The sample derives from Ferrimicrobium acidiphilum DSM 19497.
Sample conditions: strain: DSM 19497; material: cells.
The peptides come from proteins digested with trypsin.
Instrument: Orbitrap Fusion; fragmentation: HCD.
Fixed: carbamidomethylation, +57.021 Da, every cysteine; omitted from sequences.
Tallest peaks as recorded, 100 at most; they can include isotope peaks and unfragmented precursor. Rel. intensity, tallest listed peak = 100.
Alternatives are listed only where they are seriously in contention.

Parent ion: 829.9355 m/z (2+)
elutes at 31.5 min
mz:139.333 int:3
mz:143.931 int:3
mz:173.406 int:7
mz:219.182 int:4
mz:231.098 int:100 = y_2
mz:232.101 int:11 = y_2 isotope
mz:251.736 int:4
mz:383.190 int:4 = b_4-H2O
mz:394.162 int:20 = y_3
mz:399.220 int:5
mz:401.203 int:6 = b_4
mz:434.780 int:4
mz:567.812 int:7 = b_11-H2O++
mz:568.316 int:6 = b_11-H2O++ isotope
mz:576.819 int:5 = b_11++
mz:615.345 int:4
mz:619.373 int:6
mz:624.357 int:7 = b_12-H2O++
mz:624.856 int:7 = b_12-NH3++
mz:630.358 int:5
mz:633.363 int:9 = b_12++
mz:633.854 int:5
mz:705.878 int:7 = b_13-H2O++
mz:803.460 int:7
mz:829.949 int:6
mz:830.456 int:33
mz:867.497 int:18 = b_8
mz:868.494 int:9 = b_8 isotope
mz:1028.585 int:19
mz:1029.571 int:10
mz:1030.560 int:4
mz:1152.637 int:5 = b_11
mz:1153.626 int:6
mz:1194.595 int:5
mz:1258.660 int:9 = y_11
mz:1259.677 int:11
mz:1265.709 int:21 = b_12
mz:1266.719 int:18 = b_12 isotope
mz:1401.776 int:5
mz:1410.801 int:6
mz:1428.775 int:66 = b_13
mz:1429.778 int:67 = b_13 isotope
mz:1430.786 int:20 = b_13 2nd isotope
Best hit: LGETPQKLPSTLYPD 0.85
Mods: none
Chemical formula: C75H119N17O25
Theoretical neutral mass: 1657.8563 Da
Bonds covered: 5 of 14
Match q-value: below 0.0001
From protein: Isocitrate dehydrogenase [NADP] (icd1, A0A0D8FWG7)
Location: 343-357
Taxon: Ferrimicrobium acidiphilum
Precursor neutral mass: 1657.856 Da
Specificity: one end was not made by the enzyme
Residues the ladder does not order: L1-T4, P5-L8, P9-T11, P14-D15